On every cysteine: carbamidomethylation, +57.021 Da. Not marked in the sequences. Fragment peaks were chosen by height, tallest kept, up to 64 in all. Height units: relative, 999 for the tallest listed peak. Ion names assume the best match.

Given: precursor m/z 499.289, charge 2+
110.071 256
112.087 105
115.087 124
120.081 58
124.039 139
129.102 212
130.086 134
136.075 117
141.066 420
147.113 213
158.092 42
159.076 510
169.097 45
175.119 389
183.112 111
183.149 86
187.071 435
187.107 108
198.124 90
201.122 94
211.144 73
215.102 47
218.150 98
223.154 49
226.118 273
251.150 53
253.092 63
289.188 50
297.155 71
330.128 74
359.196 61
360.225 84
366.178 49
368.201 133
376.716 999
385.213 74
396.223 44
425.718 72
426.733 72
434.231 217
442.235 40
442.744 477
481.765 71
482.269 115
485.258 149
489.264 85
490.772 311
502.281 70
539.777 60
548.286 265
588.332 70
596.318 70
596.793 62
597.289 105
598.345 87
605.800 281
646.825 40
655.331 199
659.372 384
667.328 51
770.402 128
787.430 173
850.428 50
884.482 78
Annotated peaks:
mz,ion
147.113,y1
218.150,y2
289.188,y3
360.225,y4
489.264,y5
588.332,y6
659.372,y7
787.430,y8
884.482,y9
442.744,y9²⁺
211.144,b2
129.102,y1-H2O
130.086,y1-NH3
201.122,y2-NH3
770.402,y8-NH3
385.213,y8-H2O²⁺
434.231,y9-NH3²⁺
183.149,a2
490.772,p-NH3²⁺
297.155,PQA internal
396.223,PQAV internal
Best hit: IPQAVEAAAK
Est. probability: 0.99
Formula: C44H76N12O14; Calculated mass: 996.5604 Da; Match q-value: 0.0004; Measured neutral mass: 996.563 Da; Order not fixed by the main ion series: none

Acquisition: enzyme=trypsin. Note that the data were acquired on Q Exactive with HCD fragmentation.